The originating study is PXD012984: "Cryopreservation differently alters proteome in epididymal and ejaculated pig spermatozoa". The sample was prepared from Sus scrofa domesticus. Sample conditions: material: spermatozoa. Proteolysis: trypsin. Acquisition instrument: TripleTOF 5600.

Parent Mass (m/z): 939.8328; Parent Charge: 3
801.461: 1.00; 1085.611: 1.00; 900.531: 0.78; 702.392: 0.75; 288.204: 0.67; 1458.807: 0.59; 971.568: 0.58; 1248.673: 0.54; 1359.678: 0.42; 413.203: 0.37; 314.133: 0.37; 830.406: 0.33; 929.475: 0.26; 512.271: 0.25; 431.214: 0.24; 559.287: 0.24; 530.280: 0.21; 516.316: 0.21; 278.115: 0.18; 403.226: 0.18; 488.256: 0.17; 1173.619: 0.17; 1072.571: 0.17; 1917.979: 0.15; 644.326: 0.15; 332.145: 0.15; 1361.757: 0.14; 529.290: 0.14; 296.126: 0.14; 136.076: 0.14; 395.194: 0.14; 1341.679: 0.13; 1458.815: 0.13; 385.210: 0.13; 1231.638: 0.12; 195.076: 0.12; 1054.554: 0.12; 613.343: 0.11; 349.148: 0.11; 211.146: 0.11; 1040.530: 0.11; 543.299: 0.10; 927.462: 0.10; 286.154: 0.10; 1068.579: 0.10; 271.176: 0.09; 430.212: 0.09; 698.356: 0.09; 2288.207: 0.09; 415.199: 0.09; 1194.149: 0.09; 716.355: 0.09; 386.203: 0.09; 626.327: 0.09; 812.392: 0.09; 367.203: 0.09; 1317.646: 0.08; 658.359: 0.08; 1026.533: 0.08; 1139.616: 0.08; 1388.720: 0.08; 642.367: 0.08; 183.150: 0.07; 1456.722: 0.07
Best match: ETTVVWDKLTGEPLYNAVVWLDLR
Probability correct: 0.99
Modifications: none
Precursor error: +0.6 ppm
Bonds covered: 17 of 23
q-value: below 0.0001
Measured neutral mass: 2816.477 Da
Residues whose order the peaks leave open: E1-T3, D7-L9, G11-E12, L23-R24
Annotated peaks:
801.461: 1.00 "y6"; 1085.611: 1.00 "y9"; 900.531: 0.78 "y7"; 702.392: 0.75 "y5"; 288.204: 0.67 "y2"; 1458.807: 0.59 "y12"; 971.568: 0.58 "y8"; 1248.673: 0.54 "y10"; 1359.678: 0.42 "b12"; 413.203: 0.37 "b4-H2O"; 314.133: 0.37 "b3-H2O"; 830.406: 0.33 "?"; 929.475: 0.26 "?"; 512.271: 0.25 "b5-H2O"; 431.214: 0.24 "b4"; 559.287: 0.24 "internal PLYNA"; 530.280: 0.21 "b5"; 516.316: 0.21 "y4"; 278.115: 0.18 "internal YN"; 403.226: 0.18 "y3"; 488.256: 0.17 "?"; 1173.619: 0.17 "b10"; 1072.571: 0.17 "b9"; 1917.979: 0.15 "b17"; 644.326: 0.15 "?"; 332.145: 0.15 "b3"; 1361.757: 0.14 "y11"; 529.290: 0.14 "?"; 296.126: 0.14 "?"; 136.076: 0.14 "imm Y"; 395.194: 0.14 "?"; 1341.679: 0.13 "b12-H2O"; 1458.815: 0.13 "?"; 385.210: 0.13 "?"; 1231.638: 0.12 "y10-NH3"; 195.076: 0.12 "?"; 1054.554: 0.12 "b9-H2O"; 613.343: 0.11 "?"; 349.148: 0.11 "internal YNA"; 211.146: 0.11 "internal PL"; 1040.530: 0.11 "?"; 543.299: 0.10 "?"; 927.462: 0.10 "?"; 286.154: 0.10 "internal VW"; 1068.579: 0.10 "y9-NH3"; 271.176: 0.09 "y2-NH3"; 430.212: 0.09 "?"; 698.356: 0.09 "b6-H2O"; 2288.207: 0.09 "y19"; 415.199: 0.09 "internal WLD"; 1194.149: 0.09 "y20²⁺"; 716.355: 0.09 "b6"; 386.203: 0.09 "y3-NH3"; 626.327: 0.09 "?"; 812.392: 0.09 "?"; 367.203: 0.09 "?"; 1317.646: 0.08 "?"; 658.359: 0.08 "internal PLYNAV"; 1026.533: 0.08 "?"; 1139.616: 0.08 "?"; 1388.720: 0.08 "?"; 642.367: 0.08 "?"; 183.150: 0.07 "internal PL-CO"; 1456.722: 0.07 "b13"